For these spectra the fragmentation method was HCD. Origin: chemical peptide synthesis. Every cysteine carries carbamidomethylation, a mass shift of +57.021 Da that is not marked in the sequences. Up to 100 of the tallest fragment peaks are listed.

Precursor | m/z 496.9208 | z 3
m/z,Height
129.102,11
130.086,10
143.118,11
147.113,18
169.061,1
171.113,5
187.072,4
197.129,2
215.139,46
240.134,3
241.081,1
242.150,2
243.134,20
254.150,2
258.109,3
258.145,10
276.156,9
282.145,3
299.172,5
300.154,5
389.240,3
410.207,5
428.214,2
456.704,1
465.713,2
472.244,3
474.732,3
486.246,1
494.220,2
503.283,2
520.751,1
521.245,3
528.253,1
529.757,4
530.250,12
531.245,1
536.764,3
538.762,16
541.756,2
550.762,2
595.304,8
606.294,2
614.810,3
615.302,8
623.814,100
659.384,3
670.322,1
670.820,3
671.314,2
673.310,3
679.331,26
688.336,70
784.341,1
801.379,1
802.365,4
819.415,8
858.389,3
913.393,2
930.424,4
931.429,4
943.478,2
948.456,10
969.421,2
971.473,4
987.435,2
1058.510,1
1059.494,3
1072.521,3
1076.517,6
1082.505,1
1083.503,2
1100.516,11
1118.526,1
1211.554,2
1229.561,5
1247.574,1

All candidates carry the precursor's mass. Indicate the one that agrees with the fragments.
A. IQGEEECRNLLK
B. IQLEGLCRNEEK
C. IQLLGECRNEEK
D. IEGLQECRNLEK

Choose D, IEGLQECRNLEK. Tally of matched b and y ions: 6 for A, 6 for B, 4 for C and 18 for D.

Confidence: confident
Fragment assignments: 623.814 y10++, 688.336 y11++, 215.139 a2, 679.331 y11-H2O++, 243.134 b2, 147.113 y1, 538.762 y8++, 530.250 y8-NH3++, 129.102 y1-H2O, 143.118 int. GL-CO, 1100.516 b9, 948.456 y7, 130.086 y1-NH3, 258.145 y2-H2O, 276.156 y2, 819.415 y6, 595.304 y9++, 615.302 y10-NH3++, 1076.517 y8, 300.154 b3, 171.113 int. GL, 299.172 int. GLQ, 410.207 y6++, 187.072 int. EG, 529.757 y8-H2O++, 931.429 y7-NH3, 1059.494 y8-NH3, 282.145 b3-H2O, 474.732 y7++, 258.109 int. QE, 1072.521 a9, 614.810 y10-H2O++, 659.384 y5, 389.240 y3, 550.762 b9++, 428.214 int. EGLQ, 541.756 b9-H2O++, 242.150 int. LQ, 503.283 y4, 1083.503 b9-H2O 13C, 1082.505 b9-H2O, 169.061 int. EG-H2O, 1058.510 y8-H2O